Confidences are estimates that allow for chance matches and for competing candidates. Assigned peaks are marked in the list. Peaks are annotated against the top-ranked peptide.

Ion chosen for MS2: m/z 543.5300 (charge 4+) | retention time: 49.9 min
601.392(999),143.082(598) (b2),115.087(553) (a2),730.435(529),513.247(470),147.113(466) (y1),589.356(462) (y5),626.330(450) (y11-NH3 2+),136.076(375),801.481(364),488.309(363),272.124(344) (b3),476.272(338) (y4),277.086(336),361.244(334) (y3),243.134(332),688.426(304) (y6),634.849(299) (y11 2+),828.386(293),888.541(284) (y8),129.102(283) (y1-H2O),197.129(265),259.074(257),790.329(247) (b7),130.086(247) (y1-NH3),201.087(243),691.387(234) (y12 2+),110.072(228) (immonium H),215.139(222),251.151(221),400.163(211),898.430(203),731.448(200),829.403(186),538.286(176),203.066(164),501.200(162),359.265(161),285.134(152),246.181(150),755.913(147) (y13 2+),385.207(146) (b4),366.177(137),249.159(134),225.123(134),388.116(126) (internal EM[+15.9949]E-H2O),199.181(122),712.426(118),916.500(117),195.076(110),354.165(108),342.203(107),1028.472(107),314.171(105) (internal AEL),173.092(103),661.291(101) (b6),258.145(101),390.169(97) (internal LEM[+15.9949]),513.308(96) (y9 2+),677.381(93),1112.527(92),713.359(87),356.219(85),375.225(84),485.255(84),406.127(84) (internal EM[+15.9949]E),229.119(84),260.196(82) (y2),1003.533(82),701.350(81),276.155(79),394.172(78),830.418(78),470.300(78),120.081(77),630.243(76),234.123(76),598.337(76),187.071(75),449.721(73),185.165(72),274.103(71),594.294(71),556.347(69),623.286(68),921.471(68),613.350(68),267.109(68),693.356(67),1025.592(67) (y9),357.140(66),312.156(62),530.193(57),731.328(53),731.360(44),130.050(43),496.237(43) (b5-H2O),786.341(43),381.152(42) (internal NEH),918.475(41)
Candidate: AAELEM[+15.9949]ELNEHSLVIDTLK
Estimated confidence: high, 99%
Chemical formula: C93H155N23O34S
Mass error: +3.7 ppm
Matched intensity: 38%
Backbone bonds with an ion: 14 of 18
Source protein: Prefoldin subunit 2 (PFDN2, Q9UHV9)
Position in protein: 44-62
Species: Homo sapiens
Neutral mass: 2170.091 Da

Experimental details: organism=Homo sapiens. The protease here was trypsin. Note that fragmentation was by HCD.